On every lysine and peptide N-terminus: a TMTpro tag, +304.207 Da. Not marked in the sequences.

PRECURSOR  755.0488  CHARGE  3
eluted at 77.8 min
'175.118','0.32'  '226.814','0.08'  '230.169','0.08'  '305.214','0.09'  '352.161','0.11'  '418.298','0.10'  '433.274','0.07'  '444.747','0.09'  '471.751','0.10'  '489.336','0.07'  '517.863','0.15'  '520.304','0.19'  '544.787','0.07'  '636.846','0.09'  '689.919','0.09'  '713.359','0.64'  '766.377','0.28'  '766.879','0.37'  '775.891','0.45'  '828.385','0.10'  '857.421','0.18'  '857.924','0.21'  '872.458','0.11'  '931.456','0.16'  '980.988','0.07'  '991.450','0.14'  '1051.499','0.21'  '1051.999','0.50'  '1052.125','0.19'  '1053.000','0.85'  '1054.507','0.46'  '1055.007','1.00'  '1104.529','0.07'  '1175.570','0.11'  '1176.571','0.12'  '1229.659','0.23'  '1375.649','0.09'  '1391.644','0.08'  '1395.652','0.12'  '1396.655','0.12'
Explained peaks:
175.118	y1+ +R
713.359	y5+
828.385	y6+ +D
991.450	y7+ +Y
1104.529	y8+ +L
1175.570	y9+ +A
1375.649	y11+ +AE
766.377	y12++ +R
433.274	b2+ +GA
520.304	b3+ +S
444.747	b6++ +PDR
544.787	b8++ +AE
636.846	b10++ +AL
775.891	b12++ +YD
857.421	b13++ +Y
471.751	b7-NH3++
766.879	b12-H2O++
305.214	intact tag
857.924	b13++ iso1
1176.571	y9+ iso1
Proposed peptide: GASPDRAEALYDYFVER [99%]
Mods: only the fixed ones; Molecular formula: C95[13C]7H152N24[15N]2O32; Error: +0.2 ppm; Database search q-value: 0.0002

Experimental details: Protein digestion was performed with trypsin. For these measurements the instrument was Orbitrap Fusion Lumos.